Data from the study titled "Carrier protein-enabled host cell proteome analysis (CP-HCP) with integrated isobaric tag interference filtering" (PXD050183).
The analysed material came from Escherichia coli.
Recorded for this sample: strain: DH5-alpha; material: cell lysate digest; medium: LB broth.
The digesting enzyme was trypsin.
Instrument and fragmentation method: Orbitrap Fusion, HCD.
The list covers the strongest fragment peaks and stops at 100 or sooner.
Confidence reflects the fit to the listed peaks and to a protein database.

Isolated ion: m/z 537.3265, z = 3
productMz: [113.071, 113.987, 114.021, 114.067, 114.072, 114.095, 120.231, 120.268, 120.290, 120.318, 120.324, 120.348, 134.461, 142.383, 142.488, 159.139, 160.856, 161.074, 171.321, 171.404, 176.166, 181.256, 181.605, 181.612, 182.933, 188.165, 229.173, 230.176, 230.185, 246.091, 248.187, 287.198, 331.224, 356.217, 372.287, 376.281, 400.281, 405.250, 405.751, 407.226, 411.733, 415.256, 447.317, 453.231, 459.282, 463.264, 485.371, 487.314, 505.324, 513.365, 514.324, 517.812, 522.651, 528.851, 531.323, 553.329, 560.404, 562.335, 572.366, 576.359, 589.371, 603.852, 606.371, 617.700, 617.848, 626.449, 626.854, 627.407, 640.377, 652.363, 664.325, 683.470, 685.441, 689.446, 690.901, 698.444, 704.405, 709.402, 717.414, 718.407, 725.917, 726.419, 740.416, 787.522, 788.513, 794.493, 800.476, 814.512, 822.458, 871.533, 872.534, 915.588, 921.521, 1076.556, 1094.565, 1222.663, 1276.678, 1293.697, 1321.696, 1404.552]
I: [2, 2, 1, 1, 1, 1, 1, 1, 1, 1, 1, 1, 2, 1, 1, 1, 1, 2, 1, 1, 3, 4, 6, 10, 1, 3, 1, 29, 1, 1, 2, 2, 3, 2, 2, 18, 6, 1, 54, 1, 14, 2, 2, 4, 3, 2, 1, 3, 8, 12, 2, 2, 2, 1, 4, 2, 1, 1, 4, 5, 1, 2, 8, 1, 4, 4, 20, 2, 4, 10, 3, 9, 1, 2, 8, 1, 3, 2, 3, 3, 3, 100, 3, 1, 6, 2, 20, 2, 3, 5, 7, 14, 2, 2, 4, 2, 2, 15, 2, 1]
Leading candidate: (+229.16)-TQLIDVIAEK(+229.16) and a sodium ion in place of a proton (+21.982 Da), position not fixed by the fragments
P(correct): 40%
Alternatives: none
Precursor neutral mass: 1608.958 Da
Ions assigned: 376.281 -> y1+, 505.324 -> y2+, 788.513 -> y5+, 576.359 -> y3+, 572.366 -> b3+, 640.377 -> y9++, 531.323 -> prec-H2O+++, 459.282 -> b2+, 822.458 -> b5+, 487.314 -> y2-H2O+, 331.224 -> b1+, 689.446 -> y4+, 463.264 -> y6++, 921.521 -> b6+, 685.441 -> b4+